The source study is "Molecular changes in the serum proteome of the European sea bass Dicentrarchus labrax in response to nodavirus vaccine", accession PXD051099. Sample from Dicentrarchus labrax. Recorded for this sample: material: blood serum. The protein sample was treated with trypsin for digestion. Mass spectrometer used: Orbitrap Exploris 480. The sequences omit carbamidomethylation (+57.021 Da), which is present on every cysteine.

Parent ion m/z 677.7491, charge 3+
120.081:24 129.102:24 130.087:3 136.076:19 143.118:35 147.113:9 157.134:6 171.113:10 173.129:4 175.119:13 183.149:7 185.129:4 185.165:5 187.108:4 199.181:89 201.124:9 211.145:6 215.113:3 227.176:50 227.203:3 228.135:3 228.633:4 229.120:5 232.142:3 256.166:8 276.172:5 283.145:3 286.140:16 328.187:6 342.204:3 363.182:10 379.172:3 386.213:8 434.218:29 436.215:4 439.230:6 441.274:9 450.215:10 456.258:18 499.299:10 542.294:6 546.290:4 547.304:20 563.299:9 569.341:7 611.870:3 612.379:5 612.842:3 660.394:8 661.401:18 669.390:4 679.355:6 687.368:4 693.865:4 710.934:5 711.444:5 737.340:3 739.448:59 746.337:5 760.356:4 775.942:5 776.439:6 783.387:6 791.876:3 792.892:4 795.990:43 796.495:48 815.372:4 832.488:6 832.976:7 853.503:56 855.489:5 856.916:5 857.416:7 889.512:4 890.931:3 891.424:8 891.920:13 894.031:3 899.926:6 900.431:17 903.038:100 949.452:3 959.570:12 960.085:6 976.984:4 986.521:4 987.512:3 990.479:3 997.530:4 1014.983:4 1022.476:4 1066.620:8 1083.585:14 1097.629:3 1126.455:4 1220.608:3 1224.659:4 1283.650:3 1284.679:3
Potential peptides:
  LIVDLGVVRPTVTVLPPSR (0.99)
Mods: none
Chemical formula: C93H163N25O25
Theoretical neutral mass: 2030.2252 Da
Explained intensity: 59%
Measured neutral mass: 2030.225 Da
Identified fragments:
| m/z | ion |
|---|---|
| 175.119 | y(1) |
| 456.258 | y(4) |
| 228.633 | y(4)(2+) |
| 569.341 | y(5) |
| 1066.620 | y(10) |
| 611.870 | y(11)(2+) |
| 661.401 | y(12)(2+) |
| 710.934 | y(13)(2+) |
| 739.448 | y(14)(2+) |
| 795.990 | y(15)(2+) |
| 853.503 | y(16)(2+) |
| 903.038 | y(17)(2+) |
| 959.570 | y(18)(2+) |
| 227.176 | b(2) |
| 441.274 | b(4) |
| 439.230 | y(4)-NH3 |
| 276.172 | y(5)-H2O(2+) |
| 894.031 | y(17)-H2O(2+) |
| 199.181 | a(2) |
| 143.118 | int. LG-CO |
| 171.113 | int. LG |
| 173.129 | int. TV-CO |
| 183.149 | int. LP-CO |
| 201.124 | int. TV |
| 211.145 | int. LP |
| 229.120 | int. DL |
| 256.166 | int. GVV |
| 286.140 | int. DLG |
| 328.187 | int. IVD |
| 796.495 | y(15)(2+)+i |